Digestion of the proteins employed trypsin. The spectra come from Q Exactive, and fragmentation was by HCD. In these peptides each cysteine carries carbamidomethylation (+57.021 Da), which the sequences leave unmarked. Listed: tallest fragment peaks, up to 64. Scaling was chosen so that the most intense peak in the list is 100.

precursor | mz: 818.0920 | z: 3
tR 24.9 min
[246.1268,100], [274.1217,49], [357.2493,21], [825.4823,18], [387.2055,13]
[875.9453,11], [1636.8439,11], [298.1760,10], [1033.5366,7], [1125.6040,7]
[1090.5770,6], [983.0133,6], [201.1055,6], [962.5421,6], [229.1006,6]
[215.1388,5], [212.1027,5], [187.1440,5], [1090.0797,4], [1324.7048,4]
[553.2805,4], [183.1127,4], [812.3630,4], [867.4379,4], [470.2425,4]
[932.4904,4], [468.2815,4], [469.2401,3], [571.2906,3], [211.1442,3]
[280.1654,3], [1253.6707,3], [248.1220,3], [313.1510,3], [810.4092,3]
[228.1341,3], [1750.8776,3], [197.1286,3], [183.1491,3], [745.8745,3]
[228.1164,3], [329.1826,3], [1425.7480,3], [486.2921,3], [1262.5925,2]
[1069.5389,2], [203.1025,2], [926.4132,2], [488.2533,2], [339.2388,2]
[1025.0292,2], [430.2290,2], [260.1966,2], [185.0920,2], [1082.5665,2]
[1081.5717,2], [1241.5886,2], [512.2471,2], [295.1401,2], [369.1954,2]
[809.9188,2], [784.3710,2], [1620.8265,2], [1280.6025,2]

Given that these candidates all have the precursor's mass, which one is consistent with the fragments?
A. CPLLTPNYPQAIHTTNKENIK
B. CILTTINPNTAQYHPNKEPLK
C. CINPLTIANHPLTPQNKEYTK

Answer: B (CILTTINPNTAQYHPNKEPLK). b and y ions that find a matching peak: 1 for A, 19 for B and 2 for C.

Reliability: very high, 99%
What each peak is: a2 246.1268; b2 274.1217; y3 357.2493; y7 825.4823; b3 387.2055; y15^2 875.9453; y14 1636.8439; y18^2 1033.5366; y9 1125.6040; y19^2 isotope 1090.5770; y17^2 983.0133; y8 962.5421; int. LT 215.1388; int. NP 212.1027; int. LT-CO 187.1440; y19^2 1090.0797; y11 1324.7048; y15-NH3^2 867.4379; b4-H2O 470.2425; y16^2 932.4904; y4-H2O 468.2815; int. PNKE 469.2401; b5-H2O 571.2906; int. PL 211.1442; y10 1253.6707; int. PNT 313.1510; y14-NH3^2 810.4092; int. IN 228.1341; y15 1750.8776; int. LT-H2O 197.1286; int. PL-CO 183.1491; int. TIN 329.1826; y12 1425.7480; y4 486.2921; int. TT 203.1025; b4 488.2533; y3-H2O 339.2388; y18-NH3^2 1025.0292; int. TTIN 430.2290; y2 260.1966; int. TT-H2O 185.0920; y19-NH3^2 1081.5717; int. PNTAQ 512.2471; int. PNT-H2O 295.1401; b3-H2O 369.1954; y14-H2O^2 809.9188